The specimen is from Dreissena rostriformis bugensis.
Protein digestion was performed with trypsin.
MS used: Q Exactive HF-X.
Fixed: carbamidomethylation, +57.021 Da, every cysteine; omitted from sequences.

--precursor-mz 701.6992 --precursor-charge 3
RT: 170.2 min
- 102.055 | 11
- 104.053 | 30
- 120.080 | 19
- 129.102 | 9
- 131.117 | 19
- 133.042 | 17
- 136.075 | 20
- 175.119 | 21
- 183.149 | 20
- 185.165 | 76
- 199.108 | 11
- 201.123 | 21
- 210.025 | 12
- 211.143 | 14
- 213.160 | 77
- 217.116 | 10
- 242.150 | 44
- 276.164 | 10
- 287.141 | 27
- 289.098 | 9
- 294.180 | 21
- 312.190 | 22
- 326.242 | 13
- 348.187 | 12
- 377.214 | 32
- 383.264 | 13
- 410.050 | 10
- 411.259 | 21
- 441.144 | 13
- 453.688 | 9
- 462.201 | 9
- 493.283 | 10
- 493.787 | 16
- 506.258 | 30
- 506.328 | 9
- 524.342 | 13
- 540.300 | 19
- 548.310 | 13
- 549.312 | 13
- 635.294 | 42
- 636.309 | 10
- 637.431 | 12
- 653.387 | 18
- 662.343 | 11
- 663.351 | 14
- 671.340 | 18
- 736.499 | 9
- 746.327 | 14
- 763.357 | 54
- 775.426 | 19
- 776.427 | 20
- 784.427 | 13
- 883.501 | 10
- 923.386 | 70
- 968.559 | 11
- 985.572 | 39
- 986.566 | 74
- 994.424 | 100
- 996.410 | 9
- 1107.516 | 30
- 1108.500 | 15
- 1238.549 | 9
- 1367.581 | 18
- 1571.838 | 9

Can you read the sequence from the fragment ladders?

For the precursor at m/z 701.6992 in charge state 3+, the neutral mass is 2102.076 Da.

In the y series, reading runs from the C-terminus and begins at water plus a proton (19.018):
y1 175.119: +156.101 = R
y2 276.164: +101.045 = T
y3 377.214: +101.050 = T
y4 506.258: +129.044 = E
y5 635.294: +129.036 = E
y6 763.357: +128.063 = Q
y7 923.386: +160.029 = C(+57.02)
y8 994.424: +71.038 = A
y9 1107.516: +113.092 = L/I
y10 1238.549: +131.033 = M
y11 1367.581: +129.032 = E
End of the y ladder to MH+: 735.50 = a gap that this step does not resolve

For the b series, read from the N-terminus and start from a proton (1.007):
b2 213.160: +212.153 = a gap that may be L/I + V (this step gives no order)
b3 326.242: +113.082 = L/I
b5 524.342: +198.100 = a gap that may be P + T (this step gives no order)
b6 637.431: +113.089 = L/I
b7 736.499: +99.068 = V

These steps get as far as {212.153}L{198.100}LVEMLACQEETTR, leaving the gaps open. Leu and Ile weigh the same, so both are written L.

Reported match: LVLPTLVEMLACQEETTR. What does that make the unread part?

The gap of 212.153 is LV, calculated 212.152.
The gap of 198.100 is PT, calculated 198.100.
The whole peptide comes to 2102.075 Da, against 2102.076 measured.

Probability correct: 0.99
Peak identities:
102.055 → immonium E
104.053 → immonium M
133.042 → immonium C(cam)
175.119 → y1
183.149 → int. LP-CO
185.165 → a2
199.108 → int. PT
211.143 → int. LP
213.160 → b2
276.164 → y2
289.098 → int. CQ
294.180 → int. LPT-H2O
312.190 → int. LPT
326.242 → b3
377.214 → y3
411.259 → int. VLPT
453.688 → y7-NH3++
462.201 → y7++
506.258 → y4
506.328 → b5-H2O
524.342 → b5
540.300 → int. PTLVE
635.294 → y5
637.431 → b6
671.340 → int. PTLVEM
736.499 → b7
746.327 → y6-NH3
763.357 → y6
923.386 → y7
994.424 → y8
1107.516 → y9
1238.549 → y10
1367.581 → y11